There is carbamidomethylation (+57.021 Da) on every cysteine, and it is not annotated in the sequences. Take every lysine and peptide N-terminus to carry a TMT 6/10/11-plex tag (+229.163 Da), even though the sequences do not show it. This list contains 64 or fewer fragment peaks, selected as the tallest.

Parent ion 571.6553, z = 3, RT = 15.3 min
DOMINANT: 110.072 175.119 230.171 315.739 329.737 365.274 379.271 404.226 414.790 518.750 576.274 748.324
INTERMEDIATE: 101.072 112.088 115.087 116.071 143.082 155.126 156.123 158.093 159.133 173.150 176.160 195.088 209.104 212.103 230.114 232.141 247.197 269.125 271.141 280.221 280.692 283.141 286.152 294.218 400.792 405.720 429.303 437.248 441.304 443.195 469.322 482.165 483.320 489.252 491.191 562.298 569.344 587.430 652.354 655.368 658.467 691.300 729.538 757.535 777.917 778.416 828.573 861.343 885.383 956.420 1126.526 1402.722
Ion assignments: 175.119 y1, 110.072 immonium H, 404.226 y3, 230.171 tag ion, 576.274 y5, 329.737 b2²⁺, 379.271 b3²⁺, 748.324 y7, 414.790 b4²⁺, 658.467 b2, 158.093 y1-NH3, 885.383 y8, 655.368 b9²⁺, 112.088 immonium R-NH3, 757.535 b3, 569.344 b7²⁺, 294.218 b1²⁺, 956.420 y9, 483.320 b5²⁺, 587.430 b1, 101.072 immonium Q, 828.573 b4, 230.114 internal-TQ, 212.103 internal-TQ-H2O, 209.104 internal-AH, 195.088 internal-HG, 1126.526 y11, 443.195 y8²⁺, 729.538 a3, 286.152 y2-NH3, 691.300 y6
Match: KAVAHGDGDTQR, 99%
Modified residues: only the fixed ones
Calculated monoisotopic mass: 1711.9371 Da
Precursor mass error: +4.0 ppm
Backbone bonds with an ion: 9 of 11
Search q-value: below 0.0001
Protein match: Fatty acid synthase (Fasn, P19096)
Organism: Mus musculus
Measured neutral mass: 1711.944 Da

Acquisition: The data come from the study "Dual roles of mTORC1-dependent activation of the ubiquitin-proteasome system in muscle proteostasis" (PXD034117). The biological material was derived from Mus musculus. Recorded for this sample: material: skeletal muscle. Protease: trypsin. Acquisition was done on Q Exactive HF.